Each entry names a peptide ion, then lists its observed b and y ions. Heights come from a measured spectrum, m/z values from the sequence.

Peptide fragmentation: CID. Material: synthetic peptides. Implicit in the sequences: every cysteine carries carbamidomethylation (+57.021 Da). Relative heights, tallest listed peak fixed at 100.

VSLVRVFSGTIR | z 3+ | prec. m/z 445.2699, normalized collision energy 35
(680.373 2)[y6] (654.430 2)[b6] (617.867 50)[y11^2+] (574.351 100)[y10^2+] (555.361 1)[b5] (533.304 12)[y5] (517.809 22)[y9^2+] (468.275 6)[y8^2+]
(401.253 7)[b7^2+] (340.690 2)[y6^2+] (327.719 2)[b6^2+] (267.156 1)[y5^2+] (187.108 12)[b2]

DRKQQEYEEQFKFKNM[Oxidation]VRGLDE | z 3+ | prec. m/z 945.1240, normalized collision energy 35
(1609.760 10)[b12] (1499.767 7)[y12] (1481.666 20)[b11] (1352.699 13)[y11] (1343.656 7)[b21^2+] (1334.597 27)[b10] (1281.618 10)[y20^2+] (1229.600 3)[b19^2+]
(1224.604 57)[y10] (1217.571 10)[y19^2+] (1206.539 43)[b9] (1123.039 20)[b17^2+] (1089.512 7)[y17^2+] (1077.496 80)[b8] (1073.505 10)[b16^2+] (1024.991 17)[y16^2+]
(999.987 7)[b15^2+] (949.441 13)[y8] (948.453 10)[b7] (878.938 60)[y14^2+] (835.398 17)[y7] (814.417 33)[y13^2+] (805.384 100)[b12^2+] (785.390 27)[b6]
(750.387 20)[y12^2+] (741.336 37)[b11^2+] (688.362 20)[y6] (676.853 17)[y11^2+] (667.802 23)[b10^2+] (656.347 13)[b5] (612.806 13)[y10^2+] (603.773 10)[b9^2+]
(589.294 17)[y5] (539.252 10)[b8^2+] (528.289 7)[b4] (400.230 7)[b3] (295.151 7)[y5^2+]

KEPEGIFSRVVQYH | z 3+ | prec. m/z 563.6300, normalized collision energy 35
(1035.537 2)[y8] (888.446 1)[b8] (780.894 48)[y13^2+] (767.407 27)[b13^2+] (716.373 100)[y12^2+] (685.875 4)[b12^2+] (667.846 4)[y11^2+] (654.346 2)[b6]
(645.336 2)[y5] (621.846 2)[b11^2+] (603.325 7)[y10^2+] (546.267 7)[y4] (541.262 4)[b5] (522.777 1)[b9^2+] (518.272 8)[y8^2+] (484.240 2)[b4]
(447.199 2)[y3] (401.222 1)[y6^2+] (319.140 5)[y2] (258.145 3)[b2]